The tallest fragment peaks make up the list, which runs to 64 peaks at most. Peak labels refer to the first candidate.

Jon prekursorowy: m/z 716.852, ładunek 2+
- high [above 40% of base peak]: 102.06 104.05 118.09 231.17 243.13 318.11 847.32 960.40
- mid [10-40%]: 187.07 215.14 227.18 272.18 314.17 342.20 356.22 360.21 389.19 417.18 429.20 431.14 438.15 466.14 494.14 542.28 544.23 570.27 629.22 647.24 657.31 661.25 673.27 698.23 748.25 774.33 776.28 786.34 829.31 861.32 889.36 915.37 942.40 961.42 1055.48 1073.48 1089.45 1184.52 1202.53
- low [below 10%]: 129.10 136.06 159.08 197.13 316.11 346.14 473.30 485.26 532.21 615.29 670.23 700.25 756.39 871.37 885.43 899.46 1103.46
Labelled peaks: {"y1": 118.09, "y2": 231.17, "y3": 360.21, "y4": 473.30, "b2": 187.07, "b3": 318.11, "b4": 417.18, "b5": 532.21, "b6": 647.24, "b8": 847.32, "b9": 960.40, "b10": 1073.48, "b11": 1202.53, "y3-H2O": 342.20, "b6-H2O": 629.22, "b7-H2O": 700.25, "b11-H2O": 1184.52, "a2": 159.08, "a4": 389.19, "int. EL-CO": 215.14, "int. LL": 227.18, "int. EL": 243.13, "int. AEL": 314.17, "int. DAE": 316.11, "int. DMV": 346.14, "int. ELL": 356.22, "int. DAEL": 429.20, "int. DDAE": 431.14, "int. ELLE": 485.26, "immonium E": 102.06, "immonium M": 104.05}
Best candidate: ADMVDDAELLELV, confident
Elemental formula: C61H101N13O24S
Calculated mass: 1431.6803 Da
Cleavages seen: 10 of 12
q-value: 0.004
Observed mass: 1431.689 Da
Cleavage: one end was not made by the enzyme

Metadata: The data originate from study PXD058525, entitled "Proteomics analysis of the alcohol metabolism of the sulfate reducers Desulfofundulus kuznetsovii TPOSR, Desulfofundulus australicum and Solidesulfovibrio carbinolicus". Recorded for this sample: organism: Desulfofundulus kuznetsovii; strain: TPOSR; material: cells; genotype: wild type; treatment: electron donor: lactate (control); dose: 20 mM; time: mid-exponential phase; setting: 55 °C. Enzymatic digestion was performed using trypsin. Setup: Orbitrap Exploris 480, HCD.